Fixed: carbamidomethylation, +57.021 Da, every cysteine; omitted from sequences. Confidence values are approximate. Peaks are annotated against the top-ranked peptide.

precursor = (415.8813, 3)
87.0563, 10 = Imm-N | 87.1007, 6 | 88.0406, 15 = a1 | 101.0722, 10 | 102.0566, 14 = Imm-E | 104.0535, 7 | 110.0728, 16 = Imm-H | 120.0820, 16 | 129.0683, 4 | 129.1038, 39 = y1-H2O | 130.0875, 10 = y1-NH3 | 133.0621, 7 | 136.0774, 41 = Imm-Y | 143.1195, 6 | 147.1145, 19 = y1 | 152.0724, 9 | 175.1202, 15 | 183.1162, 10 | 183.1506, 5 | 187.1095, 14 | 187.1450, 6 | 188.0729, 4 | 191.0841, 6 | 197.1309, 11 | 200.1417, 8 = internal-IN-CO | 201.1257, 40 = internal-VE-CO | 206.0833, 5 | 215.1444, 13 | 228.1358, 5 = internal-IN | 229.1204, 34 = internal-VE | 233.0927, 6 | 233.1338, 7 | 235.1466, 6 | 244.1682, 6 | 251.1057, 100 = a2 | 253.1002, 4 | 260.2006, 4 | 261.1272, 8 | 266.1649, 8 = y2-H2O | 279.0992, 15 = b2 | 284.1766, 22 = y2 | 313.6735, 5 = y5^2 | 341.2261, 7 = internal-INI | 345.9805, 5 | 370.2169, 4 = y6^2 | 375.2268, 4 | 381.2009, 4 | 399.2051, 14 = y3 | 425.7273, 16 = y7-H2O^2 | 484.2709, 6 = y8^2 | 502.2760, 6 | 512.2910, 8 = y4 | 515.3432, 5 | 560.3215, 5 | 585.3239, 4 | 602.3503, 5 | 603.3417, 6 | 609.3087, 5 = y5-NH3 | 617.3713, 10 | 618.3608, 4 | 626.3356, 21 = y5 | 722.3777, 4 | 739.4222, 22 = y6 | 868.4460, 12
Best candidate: DYVEINIDHK (confident, 99%)
Calculated mass: 1244.6037 Da
Protein's organism: Homo sapiens
Neutral mass: 1244.622 Da
Stretches of unproven order: D1-Y2, V3-E4

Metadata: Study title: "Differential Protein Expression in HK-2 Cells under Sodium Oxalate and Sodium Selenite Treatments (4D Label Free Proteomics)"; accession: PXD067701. This sample is of Homo sapiens origin. Recorded for this sample: strain: HK-2; material: cells; treatment: sodium oxalate. The digest was prepared with trypsin. Spectra were recorded on Q Exactive using HCD fragmentation.